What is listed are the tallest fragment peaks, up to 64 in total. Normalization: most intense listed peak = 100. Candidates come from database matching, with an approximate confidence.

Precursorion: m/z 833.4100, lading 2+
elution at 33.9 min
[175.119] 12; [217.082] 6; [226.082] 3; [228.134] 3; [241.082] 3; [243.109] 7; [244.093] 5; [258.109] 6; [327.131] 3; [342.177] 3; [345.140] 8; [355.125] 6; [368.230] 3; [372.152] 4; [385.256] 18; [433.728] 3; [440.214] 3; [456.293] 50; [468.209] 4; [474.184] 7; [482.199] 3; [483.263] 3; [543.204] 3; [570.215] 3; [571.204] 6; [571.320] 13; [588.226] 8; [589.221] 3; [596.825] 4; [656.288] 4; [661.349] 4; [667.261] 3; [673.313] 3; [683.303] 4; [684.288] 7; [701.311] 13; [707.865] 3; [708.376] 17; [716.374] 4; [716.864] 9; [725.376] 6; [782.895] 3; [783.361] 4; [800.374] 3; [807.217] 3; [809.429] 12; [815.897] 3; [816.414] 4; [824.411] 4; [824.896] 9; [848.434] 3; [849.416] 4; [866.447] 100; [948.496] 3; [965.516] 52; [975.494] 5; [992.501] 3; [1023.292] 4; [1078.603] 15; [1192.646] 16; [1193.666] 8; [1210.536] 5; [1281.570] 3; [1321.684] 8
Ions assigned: 175.119: y1, 217.082: b2, 228.134: internal NL, 244.093: internal DQ, 258.109: internal QE, 327.131: b3-H2O, 345.140: b3, 368.230: y3-NH3, 372.152: internal QEN, 385.256: y3, 433.728: y8++, 456.293: y4, 474.184: b4, 483.263: y9++, 570.215: b5-H2O, 571.204: b5-NH3, 571.320: y5, 588.226: b5, 596.825: y11++, 661.349: y12++, 673.313: a6, 683.303: b6-H2O, 684.288: b6-NH3, 701.311: b6, 708.376: y6, 716.374: y13-H2O++, 716.864: y13-NH3++, 725.376: y13++, 782.895: y14++, 800.374: b7, 809.429: y7, 824.411: p-H2O++, 824.896: p-NH3++, 848.434: y8-H2O, 849.416: y8-NH3, 866.447: y8, 948.496: y9-NH3, 965.516: y9, 1078.603: y10, 1192.646: y11, 1210.536: b11, 1281.570: b12, 1321.684: y12
Proposed peptides:
1. TDQENLVGTHDAPIR (probable)
PTMs: none | Formula: C69H112N22O26 | Explained intensity: 85% | Cleavages seen: 13 of 14 | Source protein: Mitotic checkpoint protein BUB3 (BUB3, O43684)

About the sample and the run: Species of origin: Homo sapiens. Fragmentation by HCD.